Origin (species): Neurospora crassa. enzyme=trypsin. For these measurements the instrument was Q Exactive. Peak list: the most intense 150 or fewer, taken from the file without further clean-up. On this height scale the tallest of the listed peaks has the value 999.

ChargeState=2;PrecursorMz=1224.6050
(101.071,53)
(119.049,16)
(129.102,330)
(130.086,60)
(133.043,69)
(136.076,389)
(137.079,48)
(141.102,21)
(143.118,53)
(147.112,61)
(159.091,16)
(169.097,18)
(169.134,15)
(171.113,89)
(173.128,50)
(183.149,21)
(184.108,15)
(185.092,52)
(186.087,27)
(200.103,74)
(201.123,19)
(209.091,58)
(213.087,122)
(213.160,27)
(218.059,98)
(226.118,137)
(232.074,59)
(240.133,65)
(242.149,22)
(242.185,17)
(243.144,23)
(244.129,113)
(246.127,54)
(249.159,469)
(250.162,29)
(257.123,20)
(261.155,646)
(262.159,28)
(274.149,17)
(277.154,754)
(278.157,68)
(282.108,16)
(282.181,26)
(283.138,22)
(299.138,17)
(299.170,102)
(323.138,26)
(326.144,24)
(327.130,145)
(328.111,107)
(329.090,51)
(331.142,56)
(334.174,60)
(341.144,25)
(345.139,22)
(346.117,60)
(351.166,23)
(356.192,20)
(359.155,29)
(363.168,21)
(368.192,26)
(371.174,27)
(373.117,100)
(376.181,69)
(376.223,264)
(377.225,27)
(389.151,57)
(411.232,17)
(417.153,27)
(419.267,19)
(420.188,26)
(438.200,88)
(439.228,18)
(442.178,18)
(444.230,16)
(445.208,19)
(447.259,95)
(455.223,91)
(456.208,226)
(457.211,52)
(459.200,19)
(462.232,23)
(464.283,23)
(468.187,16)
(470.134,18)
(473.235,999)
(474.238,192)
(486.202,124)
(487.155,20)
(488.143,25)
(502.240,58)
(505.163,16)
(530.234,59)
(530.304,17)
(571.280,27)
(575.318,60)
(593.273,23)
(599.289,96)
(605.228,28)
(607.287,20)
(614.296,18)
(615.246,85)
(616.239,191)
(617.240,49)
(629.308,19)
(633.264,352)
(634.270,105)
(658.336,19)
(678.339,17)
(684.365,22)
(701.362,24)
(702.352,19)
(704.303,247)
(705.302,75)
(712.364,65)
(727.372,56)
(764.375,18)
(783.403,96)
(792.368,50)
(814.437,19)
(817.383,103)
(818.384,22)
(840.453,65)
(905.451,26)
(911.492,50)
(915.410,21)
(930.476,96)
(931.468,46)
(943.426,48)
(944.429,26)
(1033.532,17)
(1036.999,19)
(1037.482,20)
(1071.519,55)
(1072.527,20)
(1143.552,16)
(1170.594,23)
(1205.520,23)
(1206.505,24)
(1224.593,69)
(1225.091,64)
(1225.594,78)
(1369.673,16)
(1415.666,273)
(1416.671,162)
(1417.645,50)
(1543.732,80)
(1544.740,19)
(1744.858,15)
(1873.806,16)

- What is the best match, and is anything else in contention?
  - YLVAQGC[+57.0215]IKPLC[+57.0215]DLLAC[+57.0215]PDNK, confident

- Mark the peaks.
    101.071 immonium Q
  129.102 y1-H2O
  130.086 y1-NH3
  133.043 immonium C(cam)
  136.076 immonium Y
  137.079 immonium Y isotope
  143.118 internal VA-CO
  147.112 y1
  171.113 internal VA
  185.092 internal PD-CO
  186.087 internal QG
  200.103 internal AQ
  213.087 internal PD
  213.160 internal LV
  218.059 internal GC[+57.0215]
  232.074 internal AC[+57.0215]
  242.185 internal IK
  243.144 y2-H2O
  244.129 y2-NH3
  249.159 a2
  250.162 a2 isotope
  257.123 internal AQG
  261.155 y2
  262.159 y2 isotope
  277.154 b2
  278.157 b2 isotope
  299.170 internal VAQ
  327.130 internal PDN
  331.142 internal GC[+57.0215]I
  346.117 internal QGC[+57.0215]
  356.192 internal VAQG
  359.155 y3-NH3
  371.174 internal PLC[+57.0215]
  373.117 internal C[+57.0215]PD
  376.181 y3
  376.223 b3
  377.225 b3 isotope
  389.151 internal LC[+57.0215]D
  417.153 internal AQGC[+57.0215]
  419.267 a4
  447.259 b4
  455.223 y4-H2O
  456.208 y4-NH3
  457.211 y4-NH3 isotope
  459.200 internal QGC[+57.0215]I
  473.235 y4
  474.238 y4 isotope
  486.202 internal PLC[+57.0215]D
  575.318 b5
  615.246 y5-H2O
  616.239 y5-NH3
  617.240 y5-NH3 isotope
  633.264 y5
  634.270 y5 isotope
  702.352 b12++
  704.303 y6
  705.302 y6 isotope
  712.364 internal PLC[+57.0215]DLL
  764.375 a7
  792.368 b7
  817.383 y7
  818.384 y7 isotope
  905.451 b8
  930.476 y8
  1205.520 y10
  1415.666 y12
  1416.671 y12 isotope

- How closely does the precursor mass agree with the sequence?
  The error is -2.3 ppm relative to the theoretical m/z of 1224.6078.

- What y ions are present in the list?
  y1, y2, y3, y4, y5, y6, y7, y8, y10 and y12.

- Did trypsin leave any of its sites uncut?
  None present.